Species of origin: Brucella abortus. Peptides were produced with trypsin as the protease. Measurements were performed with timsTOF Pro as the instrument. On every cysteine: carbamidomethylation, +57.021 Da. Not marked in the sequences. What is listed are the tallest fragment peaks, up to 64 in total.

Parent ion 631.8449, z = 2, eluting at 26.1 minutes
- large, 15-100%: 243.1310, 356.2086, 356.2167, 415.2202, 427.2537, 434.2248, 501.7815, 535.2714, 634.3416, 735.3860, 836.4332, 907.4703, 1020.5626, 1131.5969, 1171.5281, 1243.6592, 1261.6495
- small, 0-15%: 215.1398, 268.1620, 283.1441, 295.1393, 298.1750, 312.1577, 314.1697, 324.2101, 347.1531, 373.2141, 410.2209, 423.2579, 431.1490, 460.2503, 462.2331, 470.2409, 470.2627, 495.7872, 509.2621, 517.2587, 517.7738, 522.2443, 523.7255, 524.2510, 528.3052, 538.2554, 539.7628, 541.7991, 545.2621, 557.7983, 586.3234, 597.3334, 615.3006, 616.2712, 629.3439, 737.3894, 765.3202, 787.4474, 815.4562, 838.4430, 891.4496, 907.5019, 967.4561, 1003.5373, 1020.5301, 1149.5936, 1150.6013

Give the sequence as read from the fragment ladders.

Taking the precursor at m/z 631.8449 with its charge of 2+, we get a neutral mass of 1261.675 Da.

y ladder (C-terminus first), start = water + proton (19.018):
y ion 434.2248: +415.2070 = a gap, left open
y ion 535.2714: +101.0466 = T
y ion 634.3416: +99.0702 = V
y ion 735.3860: +101.0444 = T
y ion 836.4332: +101.0472 = T
y ion 907.4703: +71.0371 = A
y ion 1020.5626: +113.0923 = L/I
y ion 1149.5936: +129.0310 = E
Remaining mass between the last y ion and MH+: 113.09 = L/I

Starting from a proton (1.007), the b series reads from the N-terminus:
b2 243.1310: +242.1237 = a gap, perhaps E + L/I, or K + N
b3 356.2167: +113.0857 = L/I
b4 427.2537: +71.0370 = A
b5 528.3052: +101.0515 = T
b6 629.3439: +101.0387 = T

So far the sequence reads LELATTVT[415.2070 Da], with masses in place of the unread parts. I and L are not distinguished.

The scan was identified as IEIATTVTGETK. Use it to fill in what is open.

- GETK: calculated 415.207, observed 415.2070
Total: 1261.677 Da calculated, 1261.675 Da from the precursor.

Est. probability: 0.99
Ions assigned:
a2+	215.14
b2+	243.13
int EIA	314.17
b3+	356.22
int EIAT	415.22
b4+	427.25
y4+	434.22
y10-H2O++	501.78
y5-H2O+	517.26
b5+	528.31
y5+	535.27
b6+	629.34
y6+	634.34
y7+	735.39
y8+	836.43
y9+	907.47
y10-NH3+	1003.54
y10+	1020.56
y11-H2O+	1131.60
y11+	1149.59